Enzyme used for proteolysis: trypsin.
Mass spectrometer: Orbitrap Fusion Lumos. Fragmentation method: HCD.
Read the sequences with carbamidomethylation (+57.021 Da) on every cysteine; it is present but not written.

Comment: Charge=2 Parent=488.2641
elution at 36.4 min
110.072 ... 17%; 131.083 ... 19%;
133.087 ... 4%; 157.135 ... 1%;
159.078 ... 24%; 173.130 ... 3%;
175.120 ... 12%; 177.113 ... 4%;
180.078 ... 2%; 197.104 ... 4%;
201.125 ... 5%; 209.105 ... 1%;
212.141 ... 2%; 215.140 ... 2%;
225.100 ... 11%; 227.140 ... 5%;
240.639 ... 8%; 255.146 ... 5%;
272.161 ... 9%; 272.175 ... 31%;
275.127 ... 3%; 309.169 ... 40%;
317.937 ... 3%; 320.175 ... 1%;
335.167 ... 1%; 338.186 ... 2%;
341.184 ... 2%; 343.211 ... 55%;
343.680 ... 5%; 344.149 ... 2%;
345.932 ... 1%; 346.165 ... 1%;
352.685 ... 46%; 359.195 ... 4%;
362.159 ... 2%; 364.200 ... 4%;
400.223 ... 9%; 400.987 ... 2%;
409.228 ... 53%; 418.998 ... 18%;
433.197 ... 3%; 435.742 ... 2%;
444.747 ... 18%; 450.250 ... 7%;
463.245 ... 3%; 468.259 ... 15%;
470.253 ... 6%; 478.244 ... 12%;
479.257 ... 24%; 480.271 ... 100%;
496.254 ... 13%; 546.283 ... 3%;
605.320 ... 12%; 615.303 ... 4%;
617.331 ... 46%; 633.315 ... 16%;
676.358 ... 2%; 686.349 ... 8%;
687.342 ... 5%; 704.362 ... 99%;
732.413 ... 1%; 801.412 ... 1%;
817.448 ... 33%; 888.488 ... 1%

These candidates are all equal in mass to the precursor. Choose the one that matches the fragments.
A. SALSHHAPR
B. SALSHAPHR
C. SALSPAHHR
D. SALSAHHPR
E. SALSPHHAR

A - SALSHHAPR. Matched b and y ions per candidate: 19 for A, 16 for B, 13 for C, 15 for D and 13 for E.

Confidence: 99%
Ion assignments: immonium H (110.072), a2 (131.083), b2 (159.078), internal LS-CO (173.130), y1 (175.120), internal SH-CO (197.104), internal LS (201.125), internal HA (209.105), internal SH (225.100), y4 2+ (240.639), y2-NH3 (255.146), b3 (272.161), y2 (272.175), internal HH (275.127), y5 2+ (309.169), internal LSH-H2O (320.175), internal LSH (338.186), b4-H2O (341.184), y3 (343.211), y6-H2O 2+ (343.680), internal SHH-H2O (344.149), internal HHA (346.165), y6 2+ (352.685), b4 (359.195), internal SHH (362.159), y7-H2O 2+ (400.223), y7 2+ (409.228), internal SHHA (433.197), y8-H2O 2+ (435.742), y8 2+ (444.747), y4-NH3 (463.245), a5 (468.259), b5-H2O (478.244), precursor-H2O 2+ (479.257), y4 (480.271), b5 (496.254), a6 (605.320), b6-H2O (615.303), y5 (617.331), b6 (633.315), y6-NH3 (687.342), y6 (704.362), b8 (801.412), y7 (817.448), y8 (888.488)